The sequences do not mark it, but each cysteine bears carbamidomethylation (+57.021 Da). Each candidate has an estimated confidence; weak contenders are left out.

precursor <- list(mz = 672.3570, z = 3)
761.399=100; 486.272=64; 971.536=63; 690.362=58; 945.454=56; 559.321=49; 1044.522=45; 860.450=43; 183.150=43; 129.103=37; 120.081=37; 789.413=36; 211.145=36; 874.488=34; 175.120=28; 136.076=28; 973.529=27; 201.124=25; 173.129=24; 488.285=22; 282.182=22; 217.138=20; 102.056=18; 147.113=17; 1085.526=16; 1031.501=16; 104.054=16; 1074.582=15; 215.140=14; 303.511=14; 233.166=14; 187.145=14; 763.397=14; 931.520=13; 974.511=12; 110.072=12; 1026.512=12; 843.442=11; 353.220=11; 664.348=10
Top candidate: AKVVESESDVPLAMAEALR (confidence 0.90)
Formula: C86H147N23O30S; Monoisotopic mass: 2014.0405 Da; Matched intensity: 58%; Cleavages seen: 8 of 18; Neutral mass: 2014.049 Da; Order not fixed by the main ion series: A1-D9, E16-L18
Peak identities:
- y7, 761.399
- y9++, 486.272
- y9, 971.536
- y6, 690.362
- b9, 945.454
- y5, 559.321
- b10, 1044.522
- PL-CO internal, 183.150
- PL internal, 211.145
- y8, 874.488
- y1, 175.120
- y4, 488.285
- b3-NH3, 282.182
- imm E, 102.056
- imm M, 104.054
- b10-H2O, 1026.512

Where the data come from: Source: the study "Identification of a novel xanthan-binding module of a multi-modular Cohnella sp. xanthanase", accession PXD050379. Source organism: Cohnella sp. Sample conditions: strain: 56 VKM B-36720; genome: JAZDQE000000000; material: culture supernatant (secretome); extract: in-gel tryptic digest. Peptides were generated by digestion with trypsin. Fragmentation: HCD; instrument: Q Exactive HF.